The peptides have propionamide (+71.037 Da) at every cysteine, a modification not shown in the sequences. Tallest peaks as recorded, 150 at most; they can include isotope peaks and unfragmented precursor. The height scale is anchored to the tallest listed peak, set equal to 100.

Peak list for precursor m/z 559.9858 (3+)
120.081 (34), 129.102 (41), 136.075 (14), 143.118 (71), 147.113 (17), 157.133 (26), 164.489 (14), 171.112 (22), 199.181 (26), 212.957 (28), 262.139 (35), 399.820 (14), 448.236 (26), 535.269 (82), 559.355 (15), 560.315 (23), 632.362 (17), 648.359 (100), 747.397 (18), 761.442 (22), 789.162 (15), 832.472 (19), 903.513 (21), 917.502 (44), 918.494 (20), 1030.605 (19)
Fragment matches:
mz,ion
147.113,y1
262.139,y2
448.236,y4
535.269,y5
648.359,y6
761.442,y7
832.472,y8
903.513,y9
171.112,b2
917.502,b9
1030.605,b10
129.102,y1-H2O
143.118,a2
120.081,imm(F)
Putative peptide: AVTDKFLAAIISSVDK
Probability: 99%
PTMs: none; Elemental formula: C76H128N18O24; Monoisotopic mass: 1676.9349 Da; Precursor mass error: +0.4 ppm; Share of listed intensity explained: 71%; Bond coverage: 9 of 15; Taxon: Bos taurus; Measured neutral mass: 1676.936 Da; Stretches of unproven order: A1-V2, T3-L7, S13-V14

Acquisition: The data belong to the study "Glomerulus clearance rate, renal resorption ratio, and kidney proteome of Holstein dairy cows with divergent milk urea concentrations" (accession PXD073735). In terms of species, the sample is from Bos taurus. Sample details: strain: German Holstein; material: kidney cortex and medulla; medium: total mixed ration, 15% crude protein. The peptides result from digestion with trypsin. The instrument in this experiment was Q Exactive HF.